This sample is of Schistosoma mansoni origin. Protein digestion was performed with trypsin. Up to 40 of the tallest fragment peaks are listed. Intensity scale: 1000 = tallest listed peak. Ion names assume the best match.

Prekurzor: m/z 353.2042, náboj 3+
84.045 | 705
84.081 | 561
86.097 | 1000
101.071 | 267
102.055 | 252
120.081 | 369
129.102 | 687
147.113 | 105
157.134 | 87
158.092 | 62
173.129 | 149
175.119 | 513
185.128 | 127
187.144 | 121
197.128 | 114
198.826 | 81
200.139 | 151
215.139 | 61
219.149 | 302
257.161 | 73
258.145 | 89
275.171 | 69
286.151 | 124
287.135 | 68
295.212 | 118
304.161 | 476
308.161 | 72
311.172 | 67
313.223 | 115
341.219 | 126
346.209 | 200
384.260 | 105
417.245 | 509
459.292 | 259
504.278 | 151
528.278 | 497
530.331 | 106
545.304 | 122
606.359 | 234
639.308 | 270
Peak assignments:
| m/z | ion |
|---|---|
| 175.119 | y1 |
| 304.161 | y2 |
| 417.245 | y3 |
| 545.304 | y4 |
| 200.139 | b2 |
| 313.223 | b3 |
| 384.260 | b4 |
| 158.092 | y1-NH3 |
| 286.151 | y2-H2O |
| 287.135 | y2-NH3 |
| 528.278 | y4-NH3 |
| 295.212 | b3-H2O |
| 157.134 | int(LA-CO) |
| 185.128 | int(LA) |
| 84.045 | Imm-E-H2O |
| 84.081 | Imm-K-NH3 |
| 86.097 | Imm-L/I |
| 101.071 | Imm-Q |
| 102.055 | Imm-E |
Sequence: AKLAEQLER - very high
Explained intensity: 61% | Bond coverage: 7 of 8 | Protein: 14-3-3 epsilon (Q9U491) | Protein positions: 11-19 | Taxon: Schistosoma mansoni | Neutral mass: 1056.591 Da | Order not shown by the fragments: A1-K2